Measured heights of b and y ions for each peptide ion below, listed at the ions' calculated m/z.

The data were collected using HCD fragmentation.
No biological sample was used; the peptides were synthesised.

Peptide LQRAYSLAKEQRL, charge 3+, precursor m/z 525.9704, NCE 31
337.2032 363 y5(2+)
360.1954 91 b6(2+)
372.7218 363 y6(2+)
416.2616 454 y3
545.3042 999 y4
580.8248 182 b10(2+)
632.3515 91 b5
673.3992 636 y5
719.3835 454 b6
731.9099 182 y12(2+)
744.4363 545 y6
832.4676 363 b7
903.5047 454 b8

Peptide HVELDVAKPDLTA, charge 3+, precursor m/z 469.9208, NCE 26
191.1026 490 y2
237.1346 450 b2
297.6477 30 b5(2+)
347.1819 20 b6(2+)
366.1772 160 b3
479.2613 250 b4
516.2664 80 y5
552.7878 999 b10(2+)
586.3139 20 y11(2+)
594.2882 859 b5
609.3299 979 b11(2+)
644.3614 80 y6
659.8537 240 b12(2+)
693.3566 509 b6
715.3985 170 y7
764.3937 799 b7
814.4669 20 y8
892.4887 160 b8

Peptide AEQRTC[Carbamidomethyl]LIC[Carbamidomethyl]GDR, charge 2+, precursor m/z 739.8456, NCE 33
175.1190 411 y1
507.1980 176 y4
620.2820 118 y5
639.8057 999 y10(2+)
733.3661 59 y6
859.4091 59 b7
893.3968 118 y7
972.4931 176 b8
994.4445 176 y8
1304.5721 294 b11

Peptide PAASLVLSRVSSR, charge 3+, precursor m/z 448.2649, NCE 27
169.0972 130 b2
175.1190 20 y1
240.1343 40 b3
402.7379 20 y7(2+)
448.2716 999 b9(2+)
452.2722 60 y8(2+)
508.8142 60 y9(2+)
552.3302 220 y10(2+)
587.8488 879 y11(2+)
623.3673 869 y12(2+)

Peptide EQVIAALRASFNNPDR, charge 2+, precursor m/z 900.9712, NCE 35
175.1190 999 y1
258.1085 709 b2
290.1459 20 y2
357.1768 410 b3
387.1987 180 y3
470.2609 80 b4
501.2416 60 y4
538.7653 20 y9(2+)
541.2980 50 b5
595.3073 40 y10(2+)
612.3351 50 b6
615.2845 30 y5
630.8258 40 y11(2+)
666.3444 40 y12(2+)
722.8864 40 y13(2+)
725.4192 10 b7
762.3529 40 y6
772.4206 30 y14(2+)
836.4499 240 y15(2+)
849.3849 80 y7
881.5203 70 b8
920.4221 170 y8
952.5574 20 b9
1039.5895 20 b10
1186.6578 20 b11
1300.7008 50 b12
1414.7438 100 b13
1626.8235 250 b15